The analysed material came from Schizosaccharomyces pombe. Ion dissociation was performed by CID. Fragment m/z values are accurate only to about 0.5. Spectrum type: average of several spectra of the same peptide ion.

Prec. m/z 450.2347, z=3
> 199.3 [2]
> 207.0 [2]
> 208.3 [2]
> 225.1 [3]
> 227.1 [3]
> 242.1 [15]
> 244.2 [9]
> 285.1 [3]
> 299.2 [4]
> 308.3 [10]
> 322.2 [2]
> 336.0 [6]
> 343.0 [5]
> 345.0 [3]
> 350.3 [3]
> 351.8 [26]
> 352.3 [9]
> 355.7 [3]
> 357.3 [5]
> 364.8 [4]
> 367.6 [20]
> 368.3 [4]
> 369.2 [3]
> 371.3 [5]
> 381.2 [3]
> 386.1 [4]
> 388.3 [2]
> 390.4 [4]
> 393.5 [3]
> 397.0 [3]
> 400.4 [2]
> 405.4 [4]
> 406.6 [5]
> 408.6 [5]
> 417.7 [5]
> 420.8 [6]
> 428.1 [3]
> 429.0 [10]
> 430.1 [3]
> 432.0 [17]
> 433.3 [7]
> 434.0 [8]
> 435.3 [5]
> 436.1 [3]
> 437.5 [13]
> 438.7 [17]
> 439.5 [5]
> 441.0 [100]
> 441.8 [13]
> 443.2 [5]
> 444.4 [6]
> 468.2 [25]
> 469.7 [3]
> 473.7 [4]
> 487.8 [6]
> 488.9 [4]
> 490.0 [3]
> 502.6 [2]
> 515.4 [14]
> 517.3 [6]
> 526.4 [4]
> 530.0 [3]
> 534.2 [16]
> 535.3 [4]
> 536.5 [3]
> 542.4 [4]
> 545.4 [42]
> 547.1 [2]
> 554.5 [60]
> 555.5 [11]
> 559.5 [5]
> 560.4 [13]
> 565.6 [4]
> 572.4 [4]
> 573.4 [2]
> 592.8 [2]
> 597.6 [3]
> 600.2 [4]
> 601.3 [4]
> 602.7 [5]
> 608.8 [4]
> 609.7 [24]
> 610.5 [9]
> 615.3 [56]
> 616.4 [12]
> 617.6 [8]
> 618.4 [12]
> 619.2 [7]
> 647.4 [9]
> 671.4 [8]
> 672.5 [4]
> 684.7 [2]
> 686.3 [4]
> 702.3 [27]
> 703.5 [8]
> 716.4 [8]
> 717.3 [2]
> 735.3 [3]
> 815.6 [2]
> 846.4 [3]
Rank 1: LQEYISFSHPK (99%)
Calculated mass: 1347.6823 Da
Intensity explained: 50%
Backbone bonds with an ion: 8 of 10
Protein match: Inositol diphosphatase siw14 (siw14, Q9UUF3)
Residues: 215-225
Residues whose order the peaks leave open: E3-Y4, P10-K11
Fragment annotation:
- 242.1: b2
- 244.2: y2
- 308.3: y5²⁺
- 351.8: y6²⁺
- 367.6: b6²⁺
- 381.2: y3
- 441.0: b7²⁺
- 468.2: y4
- 534.2: b4
- 535.3: b4 M+1
- 545.4: y9-H2O²⁺
- 554.5: y9²⁺
- 615.3: y5
- 616.4: y5 M+1
- 618.4: y10²⁺
- 647.4: b5
- 702.3: y6